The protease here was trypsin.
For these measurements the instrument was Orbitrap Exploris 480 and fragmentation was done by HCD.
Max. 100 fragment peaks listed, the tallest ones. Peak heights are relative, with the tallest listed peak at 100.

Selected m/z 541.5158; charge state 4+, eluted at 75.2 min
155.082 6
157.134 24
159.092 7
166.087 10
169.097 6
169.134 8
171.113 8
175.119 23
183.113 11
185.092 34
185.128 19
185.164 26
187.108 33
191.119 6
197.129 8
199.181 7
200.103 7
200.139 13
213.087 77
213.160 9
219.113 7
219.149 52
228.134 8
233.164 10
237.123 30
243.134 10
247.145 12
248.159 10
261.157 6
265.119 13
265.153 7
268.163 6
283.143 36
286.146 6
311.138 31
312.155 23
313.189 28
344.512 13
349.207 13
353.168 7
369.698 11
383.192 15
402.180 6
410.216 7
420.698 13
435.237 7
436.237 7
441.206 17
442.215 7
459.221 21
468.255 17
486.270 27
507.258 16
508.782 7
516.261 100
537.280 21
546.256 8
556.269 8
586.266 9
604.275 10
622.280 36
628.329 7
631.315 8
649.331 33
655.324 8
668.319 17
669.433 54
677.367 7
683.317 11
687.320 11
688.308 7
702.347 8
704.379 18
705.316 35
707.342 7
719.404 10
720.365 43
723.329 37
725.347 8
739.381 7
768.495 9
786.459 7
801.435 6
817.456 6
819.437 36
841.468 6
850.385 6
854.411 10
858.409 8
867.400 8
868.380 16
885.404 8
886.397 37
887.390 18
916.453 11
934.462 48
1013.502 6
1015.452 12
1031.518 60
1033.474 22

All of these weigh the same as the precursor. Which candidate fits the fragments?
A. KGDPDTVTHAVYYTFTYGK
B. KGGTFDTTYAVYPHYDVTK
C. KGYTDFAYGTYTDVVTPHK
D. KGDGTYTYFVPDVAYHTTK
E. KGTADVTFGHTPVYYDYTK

The answer is D. Compare the matched b and y ions: 1 for A, 2 for B, 1 for C, 17 for D and 2 for E.

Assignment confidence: secure, 99%
Peaks accounted for: [(169.10, "b2-17"), (169.13, "internal VP-28"), (171.11, "internal VA"), (185.09, "internal PD-28"), (197.13, "internal VP"), (213.09, "internal PD"), (219.15, "internal FV-28"), (237.12, "internal TY-28"), (247.15, "internal FV"), (248.16, "y2"), (265.12, "internal TY"), (283.14, "b3-18"), (311.14, "internal YF"), (312.16, "y8(3+)"), (344.51, "y9(3+)"), (349.21, "y3"), (353.17, "b7-18(2+)"), (383.19, "internal PDVA"), (402.18, "internal YHT"), (410.22, "y7(2+)"), (441.21, "b5-18"), (459.22, "b5"), (468.26, "y4-18"), (486.27, "y4"), (507.26, "y9-18(2+)"), (516.26, "y9(2+)"), (546.26, "internal PDVAY"), (604.28, "b6-18"), (622.28, "b6"), (631.32, "y5-18"), (649.33, "y5"), (683.32, "internal PDVAYH"), (702.35, "y6-18"), (705.32, "b7-18"), (720.37, "y6"), (723.33, "b7"), (801.44, "y7-18"), (819.44, "y7"), (868.38, "b8-18"), (886.40, "b8"), (916.45, "y8-18"), (934.46, "y8"), (1013.50, "y9-18"), (1015.45, "b9-18"), (1031.52, "y9"), (1033.47, "b9")]